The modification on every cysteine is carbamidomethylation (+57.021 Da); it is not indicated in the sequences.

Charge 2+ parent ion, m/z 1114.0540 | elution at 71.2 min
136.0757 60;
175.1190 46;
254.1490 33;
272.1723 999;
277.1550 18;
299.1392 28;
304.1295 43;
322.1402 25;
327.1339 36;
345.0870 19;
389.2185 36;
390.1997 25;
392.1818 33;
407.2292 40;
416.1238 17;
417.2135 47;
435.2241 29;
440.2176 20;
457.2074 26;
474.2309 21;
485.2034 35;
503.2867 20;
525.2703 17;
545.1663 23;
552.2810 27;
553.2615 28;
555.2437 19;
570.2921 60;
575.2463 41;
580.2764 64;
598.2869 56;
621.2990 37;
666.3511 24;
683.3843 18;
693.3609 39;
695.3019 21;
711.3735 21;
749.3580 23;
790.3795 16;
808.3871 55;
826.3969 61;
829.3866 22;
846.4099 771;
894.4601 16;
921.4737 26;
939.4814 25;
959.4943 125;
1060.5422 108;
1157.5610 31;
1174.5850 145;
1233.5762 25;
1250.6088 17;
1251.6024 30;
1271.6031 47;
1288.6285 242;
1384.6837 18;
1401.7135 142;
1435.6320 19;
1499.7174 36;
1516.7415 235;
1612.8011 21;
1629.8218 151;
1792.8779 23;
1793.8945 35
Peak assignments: y1 (175.12), y2 (272.17), y4 (474.23), y5 (621.30), y6 (749.36), y7 (846.41), y8 (959.49), y9 (1060.54), y10 (1174.59), y11 (1288.63), y12 (1401.71), y13 (1516.74), y14 (1629.82), y15 (1792.88), b4 (435.22), b5 (598.29), b6 (711.37), b7 (826.40), b8 (939.48), y4-NH3 (457.21), y7-NH3 (829.39), y10-NH3 (1157.56), y11-NH3 (1271.60), y12-NH3 (1384.68), y13-NH3 (1499.72), y14-NH3 (1612.80), b3-H2O (254.15), b4-H2O (417.21), b5-H2O (580.28), b6-H2O (693.36), b7-H2O (808.39), b8-H2O (921.47), b11-H2O (1250.61), a4 (407.23), a5 (570.29), internal YL (277.16), internal YY-CO (299.14), internal GTY-H2O (304.13), internal GTY (322.14), internal YY (327.13), internal YLD (392.18), internal YYL (440.22), internal GTYY (485.20), internal YYLD (555.24), internal PQFSD (575.25), Imm-Y (136.08), y15 iso1 (1793.89)
Match: LGTYYLDLNNTLPQFSDPR
Chance of being right: 99%
Could also be: n/a
Mods: none | Formula: C101H151N25O32 | Calculated mass: 2226.0957 Da | Error: -1.0 ppm | Bond coverage: 14 of 18 | Specificity: one end was not made by the enzyme

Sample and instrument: The peptides result from digestion with trypsin. Spectrometer: Orbitrap Exploris 480.